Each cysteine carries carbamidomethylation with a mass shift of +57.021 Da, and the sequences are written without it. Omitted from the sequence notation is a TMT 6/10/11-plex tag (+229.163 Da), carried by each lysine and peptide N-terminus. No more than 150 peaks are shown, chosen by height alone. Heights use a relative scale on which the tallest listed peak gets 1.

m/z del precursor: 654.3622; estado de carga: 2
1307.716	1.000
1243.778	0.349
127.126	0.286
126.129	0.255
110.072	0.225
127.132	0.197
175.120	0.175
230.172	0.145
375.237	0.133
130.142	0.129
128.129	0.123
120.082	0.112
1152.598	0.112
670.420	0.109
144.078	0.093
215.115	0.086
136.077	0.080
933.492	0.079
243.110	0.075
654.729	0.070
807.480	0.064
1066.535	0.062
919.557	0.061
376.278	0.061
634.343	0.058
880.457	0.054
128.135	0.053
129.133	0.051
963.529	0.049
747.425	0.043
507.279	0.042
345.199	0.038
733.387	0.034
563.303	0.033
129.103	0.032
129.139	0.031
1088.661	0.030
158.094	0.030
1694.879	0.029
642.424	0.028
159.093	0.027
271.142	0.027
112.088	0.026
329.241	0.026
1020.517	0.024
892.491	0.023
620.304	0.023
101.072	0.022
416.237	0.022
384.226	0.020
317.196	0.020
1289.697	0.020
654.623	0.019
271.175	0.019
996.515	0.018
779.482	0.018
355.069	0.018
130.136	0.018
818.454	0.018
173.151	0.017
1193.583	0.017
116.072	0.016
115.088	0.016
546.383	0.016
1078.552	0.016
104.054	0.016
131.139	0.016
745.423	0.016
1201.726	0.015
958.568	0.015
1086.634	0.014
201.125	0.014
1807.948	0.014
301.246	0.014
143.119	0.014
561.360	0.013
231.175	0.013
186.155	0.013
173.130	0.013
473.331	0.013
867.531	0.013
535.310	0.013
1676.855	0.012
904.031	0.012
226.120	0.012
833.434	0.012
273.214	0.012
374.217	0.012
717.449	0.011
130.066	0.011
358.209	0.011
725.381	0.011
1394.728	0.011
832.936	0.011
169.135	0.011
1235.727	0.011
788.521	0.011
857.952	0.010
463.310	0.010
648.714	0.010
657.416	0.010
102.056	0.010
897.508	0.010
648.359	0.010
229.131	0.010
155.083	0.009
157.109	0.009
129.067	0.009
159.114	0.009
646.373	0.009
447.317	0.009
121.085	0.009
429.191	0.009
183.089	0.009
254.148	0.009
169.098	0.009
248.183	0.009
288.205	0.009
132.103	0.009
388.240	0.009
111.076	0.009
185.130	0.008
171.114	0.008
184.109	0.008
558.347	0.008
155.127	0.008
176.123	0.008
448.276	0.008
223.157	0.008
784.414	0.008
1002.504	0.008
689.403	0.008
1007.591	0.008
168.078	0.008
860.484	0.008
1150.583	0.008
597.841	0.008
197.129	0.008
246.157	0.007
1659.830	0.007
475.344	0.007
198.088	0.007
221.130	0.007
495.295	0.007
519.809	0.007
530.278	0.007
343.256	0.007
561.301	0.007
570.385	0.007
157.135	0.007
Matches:
1) DAFALADSLR 0.99
Mods: only the fixed ones
Formula: C55[13C]4H95N14[15N]O18
Calculated monoisotopic mass: 1306.7084 Da
Error: +1.1 ppm
Bond coverage: 9 of 9
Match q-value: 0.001
Fragment ions:
175.12,y1
288.21,y2
375.24,y3
561.30,y5
745.42,y7
892.49,y8
963.53,y9
345.20,b1
416.24,b2
563.30,b3
634.34,b4
747.43,b5
818.45,b6
933.49,b7
1020.52,b8
157.11,y1-H2O
158.09,y1-NH3
271.18,y2-NH3
358.21,y3-NH3
1002.50,b8-H2O
388.24,a2
535.31,a3
1307.72,prec
112.09,imm. R-NH3
120.08,imm. F
230.17,intact tag
126.13,reporter ion
127.13,reporter ion
127.13,reporter ion
128.13,reporter ion
128.14,reporter ion
129.13,reporter ion
129.14,reporter ion
130.14,reporter ion
130.14,reporter ion
131.14,reporter ion
121.09,imm. F 13C
176.12,y1 13C
231.18,intact tag 13C

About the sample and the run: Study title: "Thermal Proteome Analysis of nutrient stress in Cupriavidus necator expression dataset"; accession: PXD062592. Derived from Cupriavidus necator H16. The sample: strain: H16; material: cells. Protease for the digest: trypsin. MS used: Q Exactive. Fragment m/z values are singly charged equivalents where a charge could be assigned, and as recorded otherwise.